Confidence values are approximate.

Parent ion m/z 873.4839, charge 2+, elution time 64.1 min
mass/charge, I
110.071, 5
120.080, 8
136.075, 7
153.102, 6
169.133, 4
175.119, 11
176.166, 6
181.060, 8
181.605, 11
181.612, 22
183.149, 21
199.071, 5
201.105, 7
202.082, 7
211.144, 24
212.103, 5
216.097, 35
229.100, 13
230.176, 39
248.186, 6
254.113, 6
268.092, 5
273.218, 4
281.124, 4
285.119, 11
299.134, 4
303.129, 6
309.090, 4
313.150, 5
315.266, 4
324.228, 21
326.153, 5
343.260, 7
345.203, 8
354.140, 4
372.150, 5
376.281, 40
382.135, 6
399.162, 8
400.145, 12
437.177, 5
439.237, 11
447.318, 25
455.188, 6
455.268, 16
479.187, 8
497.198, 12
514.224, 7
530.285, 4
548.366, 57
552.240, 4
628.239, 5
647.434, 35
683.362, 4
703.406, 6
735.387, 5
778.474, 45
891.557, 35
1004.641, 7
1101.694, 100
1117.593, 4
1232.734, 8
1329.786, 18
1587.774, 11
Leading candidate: SQSNPMPIIMVTAK(+229.16)
Match probability: 99%
Other possibilities: none close
Calculated monoisotopic mass: 1744.9419 Da; Error: +6.5 ppm; Matched intensity: 72%; Bond coverage: 12 of 13; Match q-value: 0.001; From protein: DNA-binding dual transcriptional regulator OmpR (ompR, P0AA18); Protein's organism: Escherichia coli; Neutral mass: 1744.953 Da
Ions assigned: 1101.694: y8, 548.366: y3, 778.474: y5, 376.281: y1, 891.557: y6, 647.434: y4, 216.097: b2, 447.318: y2, 211.144: int PI, 324.228: int PII, 183.149: int PI-CO, 1329.786: y10, 455.268: int MPII, 229.100: int PM, 497.198: b5-NH3, 400.145: b4-NH3, 285.119: b3-H2O, 439.237: int PMPI, 399.162: b4-H2O, 1232.734: y9, 1004.641: y7, 202.082: int SN, 201.105: int PM-CO, 514.224: b5, 303.129: b3, 199.071: b2-NH3, 326.153: int PMP, 628.239: b6-NH3, 212.103: int NP, 281.124: int SNP-H2O, 683.362: int PMPIIM, 299.134: int SNP

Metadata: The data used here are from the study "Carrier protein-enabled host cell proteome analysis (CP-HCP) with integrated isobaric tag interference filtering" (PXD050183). The sample was obtained from Escherichia coli. DH5-alpha E. coli grown in LB, lysed, trypsin-digested, TMT-labelled and multiplexed with varying carrier proteome and BSA; analysed on Orbitrap Fusion by data-dependent MS2 or SPS-MS3 with real-time search. Sample conditions: strain: DH5-alpha; material: cell lysate digest; medium: LB broth. Protein cleavage by trypsin. How were the spectra acquired? On Orbitrap Fusion, using HCD.